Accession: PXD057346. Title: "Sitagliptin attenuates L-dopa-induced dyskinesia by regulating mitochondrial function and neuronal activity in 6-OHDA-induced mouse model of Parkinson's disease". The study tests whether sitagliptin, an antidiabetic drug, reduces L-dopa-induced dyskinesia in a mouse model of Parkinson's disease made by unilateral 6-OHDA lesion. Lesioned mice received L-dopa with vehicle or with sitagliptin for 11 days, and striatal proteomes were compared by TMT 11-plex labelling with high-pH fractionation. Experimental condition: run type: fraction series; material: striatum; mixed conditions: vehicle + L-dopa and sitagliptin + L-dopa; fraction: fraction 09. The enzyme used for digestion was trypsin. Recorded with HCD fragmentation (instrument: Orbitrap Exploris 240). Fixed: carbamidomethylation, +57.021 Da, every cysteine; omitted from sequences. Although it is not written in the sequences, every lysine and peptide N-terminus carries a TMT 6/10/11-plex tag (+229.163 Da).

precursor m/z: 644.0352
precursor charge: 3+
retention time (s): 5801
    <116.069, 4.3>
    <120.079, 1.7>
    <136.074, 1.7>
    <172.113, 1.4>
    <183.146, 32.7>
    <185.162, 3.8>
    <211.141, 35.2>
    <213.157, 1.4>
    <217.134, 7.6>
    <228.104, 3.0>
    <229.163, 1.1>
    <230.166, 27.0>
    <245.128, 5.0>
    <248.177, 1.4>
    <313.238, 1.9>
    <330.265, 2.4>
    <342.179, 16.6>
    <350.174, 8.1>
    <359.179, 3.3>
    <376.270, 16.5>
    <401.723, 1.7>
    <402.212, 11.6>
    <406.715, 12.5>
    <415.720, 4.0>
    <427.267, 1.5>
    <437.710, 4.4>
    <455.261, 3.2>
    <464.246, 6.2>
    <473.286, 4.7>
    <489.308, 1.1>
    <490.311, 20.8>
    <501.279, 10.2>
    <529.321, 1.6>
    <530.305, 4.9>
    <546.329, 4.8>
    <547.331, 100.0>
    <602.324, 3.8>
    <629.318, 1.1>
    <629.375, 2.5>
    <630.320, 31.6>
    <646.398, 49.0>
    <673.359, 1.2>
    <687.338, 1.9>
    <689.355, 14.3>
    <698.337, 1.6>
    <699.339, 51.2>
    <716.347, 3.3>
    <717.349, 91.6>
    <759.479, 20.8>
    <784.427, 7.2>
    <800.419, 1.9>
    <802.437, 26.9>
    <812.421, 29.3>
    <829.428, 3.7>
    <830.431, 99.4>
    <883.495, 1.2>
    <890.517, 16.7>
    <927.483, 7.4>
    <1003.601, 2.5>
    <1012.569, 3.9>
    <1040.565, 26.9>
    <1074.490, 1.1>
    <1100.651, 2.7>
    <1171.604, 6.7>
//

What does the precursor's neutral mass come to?
It is 1929.084 Da, since (m/z − 1.00728) × 3 gives that value.

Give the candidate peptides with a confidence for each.
1) GDVESIPIMLVGNK [very strong]

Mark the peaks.
376.270 y1
490.311 y2
547.331 y3
646.398 y4
759.479 y5
890.517 y6
1003.601 y7
1100.651 y8
402.212 b2
501.279 b3
630.320 b4
717.349 b5
830.431 b6
927.483 b7
1040.565 b8
1171.604 b9
529.321 y3-H2O
530.305 y3-NH3
629.375 y4-NH3
699.339 b5-H2O
812.421 b6-H2O
473.286 a3
602.324 a4
689.355 a5
802.437 a6
1012.569 a8
183.146 internal IP-CO
185.162 internal LV-CO
211.141 internal IP
213.157 internal LV
217.134 internal IM-CO
245.128 internal IM
342.179 internal PIM
455.261 internal IPIM
230.166 whole tag

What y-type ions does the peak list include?
y1, y2, y3, y4, y5, y6, y7 and y8.

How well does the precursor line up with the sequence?
By calculation the m/z is 644.0410, which means an error of -9.0 ppm.

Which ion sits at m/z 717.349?
The peak at m/z 717.349 is assigned to b5, which represents the first 5 residues (GDVES), charge 1+.

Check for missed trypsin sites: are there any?
Missed cleavages: none.